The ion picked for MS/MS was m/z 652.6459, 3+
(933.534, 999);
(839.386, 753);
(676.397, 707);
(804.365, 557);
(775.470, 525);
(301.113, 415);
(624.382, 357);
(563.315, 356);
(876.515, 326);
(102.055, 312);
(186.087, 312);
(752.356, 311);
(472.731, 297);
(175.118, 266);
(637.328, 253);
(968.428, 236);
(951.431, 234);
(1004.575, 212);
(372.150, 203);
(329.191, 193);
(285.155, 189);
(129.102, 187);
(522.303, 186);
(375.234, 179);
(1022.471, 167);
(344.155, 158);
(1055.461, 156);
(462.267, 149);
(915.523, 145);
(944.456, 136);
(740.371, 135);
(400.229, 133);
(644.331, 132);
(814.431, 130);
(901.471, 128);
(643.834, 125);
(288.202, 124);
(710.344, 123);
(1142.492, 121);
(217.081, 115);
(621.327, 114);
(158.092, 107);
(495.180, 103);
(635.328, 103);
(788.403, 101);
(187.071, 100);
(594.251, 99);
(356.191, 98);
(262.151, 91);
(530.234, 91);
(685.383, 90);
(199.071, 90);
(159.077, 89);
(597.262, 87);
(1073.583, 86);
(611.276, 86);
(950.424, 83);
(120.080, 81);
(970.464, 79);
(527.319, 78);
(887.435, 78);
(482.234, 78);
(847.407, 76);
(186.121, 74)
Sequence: LGKVEGTESSESDDFSLR
Match confidence: 0.99
Chemical formula: C81H130N22O34; Matched intensity: 27%; Cleavages seen: 12 of 17; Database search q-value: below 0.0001
Peaks accounted for:
  175.118 y1
  288.202 y2
  375.234 y3
  522.303 y4
  637.328 y5
  752.356 y6
  839.386 y7
  968.428 y8
  1055.461 y9
  1142.492 y10
  527.319 b5
  685.383 b7
  814.431 b8
  158.092 y1-17
  950.424 y8-18
  102.055 imm. E
  120.080 imm. F
Likely co-fragmented peptide: ADNAGTVLTTVSR (2+, m/z 652.85): b2 187.071, y2 262.151, b3 301.113, b4 372.150, y4 462.267, y5 563.315, y6 676.397, y7 775.470, y8 876.515, y9 933.534, y10 1004.575

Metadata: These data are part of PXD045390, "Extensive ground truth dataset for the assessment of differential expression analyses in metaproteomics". Proteins were cut into peptides with trypsin. For these measurements the instrument was Orbitrap Exploris 480 and fragmentation was done by HCD.